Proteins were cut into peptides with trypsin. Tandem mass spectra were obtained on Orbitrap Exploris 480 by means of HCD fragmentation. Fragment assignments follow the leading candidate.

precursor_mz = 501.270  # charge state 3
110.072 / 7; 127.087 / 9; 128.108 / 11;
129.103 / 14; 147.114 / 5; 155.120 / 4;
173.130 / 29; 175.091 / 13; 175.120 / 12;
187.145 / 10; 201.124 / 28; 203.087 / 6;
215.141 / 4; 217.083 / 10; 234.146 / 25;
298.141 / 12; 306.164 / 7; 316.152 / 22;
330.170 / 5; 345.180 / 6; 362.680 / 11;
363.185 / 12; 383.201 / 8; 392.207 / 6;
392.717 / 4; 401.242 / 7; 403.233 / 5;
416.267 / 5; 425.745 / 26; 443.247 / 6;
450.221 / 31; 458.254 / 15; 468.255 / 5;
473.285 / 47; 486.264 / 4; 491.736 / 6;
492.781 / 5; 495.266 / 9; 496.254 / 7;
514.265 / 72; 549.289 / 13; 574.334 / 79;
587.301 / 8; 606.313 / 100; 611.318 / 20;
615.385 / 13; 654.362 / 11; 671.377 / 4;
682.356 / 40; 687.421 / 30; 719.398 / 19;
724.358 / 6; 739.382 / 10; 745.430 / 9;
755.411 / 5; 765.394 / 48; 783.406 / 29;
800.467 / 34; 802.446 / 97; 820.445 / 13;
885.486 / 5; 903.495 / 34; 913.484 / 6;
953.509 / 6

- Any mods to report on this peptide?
  No.

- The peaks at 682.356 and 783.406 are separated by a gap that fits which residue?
  The observed gap, 101.050, agrees with the residue mass of threonine (T), 101.048.

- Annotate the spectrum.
  - y(1), 147.11
- y(2), 234.15
- y(4), 450.22
- y(5), 549.29
- y(6), 606.31
- y(7), 719.40
- y(8), 820.45
- y(13)+++, 458.25
- b(4), 514.27
- b(5), 611.32
- b(5)++, 306.16
- b(6), 682.36
- b(7), 783.41
- b(7)++, 392.21
- b(9), 953.51
- y(1)-H2O, 129.10
- y(3)-H2O, 345.18
- b(4)-H2O, 496.25
- b(7)-H2O, 765.39
- b(7)-H2O++, 383.20
- b(9)-H2O++, 468.26
- a(6), 654.36
- a(7), 755.41
- parent-H2O+++, 495.27
- int TL-CO, 187.15
- int TL, 215.14
- int SE, 217.08

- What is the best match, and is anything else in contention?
  ERIDPATLGVSESK [0.99]
Further peaks fit a co-eluting peptide: VTDLTGGLAR [z=2] - y(1) 175.12, b(2) 201.12, b(3) 316.15, y(4) 416.27, y(5) 473.29, y(6) 574.33, y(7) 687.42, y(8) 802.45, y(9) 903.50